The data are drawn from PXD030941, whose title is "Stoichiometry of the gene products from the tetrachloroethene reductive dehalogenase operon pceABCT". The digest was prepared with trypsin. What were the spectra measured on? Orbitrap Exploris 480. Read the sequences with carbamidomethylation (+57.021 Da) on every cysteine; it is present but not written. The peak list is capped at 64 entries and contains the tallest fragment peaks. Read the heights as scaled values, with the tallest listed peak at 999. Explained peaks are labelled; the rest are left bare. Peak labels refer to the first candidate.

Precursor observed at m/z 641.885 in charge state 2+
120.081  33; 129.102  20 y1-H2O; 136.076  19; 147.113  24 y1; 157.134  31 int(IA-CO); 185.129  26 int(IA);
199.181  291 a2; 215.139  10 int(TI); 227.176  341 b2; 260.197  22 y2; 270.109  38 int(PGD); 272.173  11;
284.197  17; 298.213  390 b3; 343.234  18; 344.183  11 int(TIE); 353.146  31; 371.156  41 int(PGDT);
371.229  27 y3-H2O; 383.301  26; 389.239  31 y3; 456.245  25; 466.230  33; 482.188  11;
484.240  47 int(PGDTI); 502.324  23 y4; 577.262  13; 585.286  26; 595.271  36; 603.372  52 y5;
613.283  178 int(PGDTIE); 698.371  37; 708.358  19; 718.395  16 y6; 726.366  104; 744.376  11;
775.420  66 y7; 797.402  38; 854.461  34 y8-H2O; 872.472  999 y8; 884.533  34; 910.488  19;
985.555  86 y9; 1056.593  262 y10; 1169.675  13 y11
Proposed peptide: LIALPGDTIEIK
How sure: secure
Formula: C59H103N13O18
Share of listed intensity explained: 85%
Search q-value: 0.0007
Neutral mass: 1281.755 Da